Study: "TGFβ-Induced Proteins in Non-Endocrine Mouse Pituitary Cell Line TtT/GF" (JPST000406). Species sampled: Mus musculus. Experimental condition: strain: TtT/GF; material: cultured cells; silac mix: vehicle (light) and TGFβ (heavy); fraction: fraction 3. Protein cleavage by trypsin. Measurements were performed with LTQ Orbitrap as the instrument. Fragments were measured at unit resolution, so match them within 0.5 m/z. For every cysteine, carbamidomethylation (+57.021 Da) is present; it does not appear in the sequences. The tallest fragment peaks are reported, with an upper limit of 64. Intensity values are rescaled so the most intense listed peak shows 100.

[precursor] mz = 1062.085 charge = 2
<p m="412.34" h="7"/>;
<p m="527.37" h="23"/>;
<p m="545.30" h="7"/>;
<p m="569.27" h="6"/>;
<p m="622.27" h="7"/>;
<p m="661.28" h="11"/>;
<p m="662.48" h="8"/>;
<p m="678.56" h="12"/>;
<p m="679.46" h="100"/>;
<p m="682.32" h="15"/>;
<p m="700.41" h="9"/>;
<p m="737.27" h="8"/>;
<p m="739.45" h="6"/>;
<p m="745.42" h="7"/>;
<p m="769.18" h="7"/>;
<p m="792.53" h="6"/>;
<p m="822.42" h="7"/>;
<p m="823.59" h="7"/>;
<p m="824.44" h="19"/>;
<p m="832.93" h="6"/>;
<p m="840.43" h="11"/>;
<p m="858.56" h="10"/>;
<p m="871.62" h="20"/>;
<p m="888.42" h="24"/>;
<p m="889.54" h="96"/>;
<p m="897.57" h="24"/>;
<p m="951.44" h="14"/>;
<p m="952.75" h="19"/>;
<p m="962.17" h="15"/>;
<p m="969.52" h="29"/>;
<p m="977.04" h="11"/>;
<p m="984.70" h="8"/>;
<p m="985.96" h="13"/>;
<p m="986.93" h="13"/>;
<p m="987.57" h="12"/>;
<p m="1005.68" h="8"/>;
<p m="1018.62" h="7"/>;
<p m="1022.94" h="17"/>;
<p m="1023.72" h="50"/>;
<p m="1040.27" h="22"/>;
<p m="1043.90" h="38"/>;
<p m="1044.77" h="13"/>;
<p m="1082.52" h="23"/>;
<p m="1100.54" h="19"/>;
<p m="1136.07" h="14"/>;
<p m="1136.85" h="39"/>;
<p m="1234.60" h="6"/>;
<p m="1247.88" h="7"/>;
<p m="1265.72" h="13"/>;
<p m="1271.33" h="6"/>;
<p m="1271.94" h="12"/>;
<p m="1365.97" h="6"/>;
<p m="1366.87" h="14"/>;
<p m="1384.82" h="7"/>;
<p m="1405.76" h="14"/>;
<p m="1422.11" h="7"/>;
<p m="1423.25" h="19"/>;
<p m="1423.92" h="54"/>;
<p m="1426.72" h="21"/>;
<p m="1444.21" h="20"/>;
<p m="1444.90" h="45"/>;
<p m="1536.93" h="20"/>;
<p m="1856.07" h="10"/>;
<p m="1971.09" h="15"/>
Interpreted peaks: y6 = 679.46 | y7 = 792.53 | y8 = 889.54 | y9 = 1023.72 | y10 = 1136.85 | y11 = 1265.72 | y12 = 1366.87 | y13 = 1423.92 | y14 = 1536.93 | y14++ = 769.18 | y15++ = 832.93 | y16++ = 897.57 | y17++ = 962.17 | y18++ = 1018.62 | b6 = 700.41 | b8 = 858.56 | b9 = 987.57 | b10 = 1100.54 | b11 = 1234.60 | b13 = 1444.90 | b17 = 1856.07 | b18 = 1971.09 | y8-H2O = 871.62 | y9-H2O = 1005.68 | y11-H2O = 1247.88 | b5-H2O = 569.27 | b6-H2O = 682.32 | b7-H2O = 739.45 | b8-H2O = 840.43 | b9-H2O = 969.52
First choice: SIEEQLGTEIK(+6)PIPSNIDK(+6)
Confidence: very strong, 99%
Other candidates: none found
Molecular formula: C80[13C]12H155N23O33
Calculated mass: 2122.1560 Da
Intensity explained: 60%
Backbone bonds with an ion: 15 of 18